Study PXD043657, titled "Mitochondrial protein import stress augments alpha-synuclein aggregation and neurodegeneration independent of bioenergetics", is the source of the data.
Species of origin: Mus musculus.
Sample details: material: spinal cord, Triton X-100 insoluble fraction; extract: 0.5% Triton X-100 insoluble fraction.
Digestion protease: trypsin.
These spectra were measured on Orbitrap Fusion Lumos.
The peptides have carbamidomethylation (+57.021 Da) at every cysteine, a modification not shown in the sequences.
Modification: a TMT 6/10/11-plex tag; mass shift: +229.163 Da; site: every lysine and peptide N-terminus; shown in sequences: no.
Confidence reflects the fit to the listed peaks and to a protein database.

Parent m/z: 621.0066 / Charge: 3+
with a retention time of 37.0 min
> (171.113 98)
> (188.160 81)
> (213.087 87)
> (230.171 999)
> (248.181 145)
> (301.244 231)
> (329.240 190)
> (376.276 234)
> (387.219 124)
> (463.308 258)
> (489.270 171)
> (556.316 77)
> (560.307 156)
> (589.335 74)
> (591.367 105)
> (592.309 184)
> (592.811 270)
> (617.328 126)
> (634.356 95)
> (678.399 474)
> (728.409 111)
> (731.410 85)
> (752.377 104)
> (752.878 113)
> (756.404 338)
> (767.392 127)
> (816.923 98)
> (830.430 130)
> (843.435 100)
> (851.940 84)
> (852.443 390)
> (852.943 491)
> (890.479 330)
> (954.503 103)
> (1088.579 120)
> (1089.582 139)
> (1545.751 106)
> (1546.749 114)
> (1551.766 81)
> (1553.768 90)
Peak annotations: 213.087 (int(PD)) | 230.171 (tag ion) | 301.244 (a1) | 329.240 (b1) | 376.276 (y1) | 387.219 (b5 2+) | 463.308 (y2) | 489.270 (b2) | 560.307 (b3) | 589.335 (a4) | 591.367 (y3) | 592.309 (b9 2+) | 617.328 (b4) | 678.399 (y4) | 756.404 (b5-NH3) | 890.479 (y6) | 954.503 (b7-NH3) | 1088.579 (y8) | 1089.582 (y8 iso1)
Candidate: VCAGRPTPDSQSK 0.99
Mods: only the fixed ones
Chemical formula: C72[13C]8H135N21[15N]2O25S
Calculated monoisotopic mass: 1859.9929 Da
Intensity explained: 60%
Bond coverage: 10 of 12
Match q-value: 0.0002
From protein: Synaptojanin-1 (Synj1, Q8CHC4)
Position in protein: 1211-1223
Organism: Mus musculus
Neutral mass: 1859.998 Da
Order not fixed by the main ion series: P6-T7, P8-D9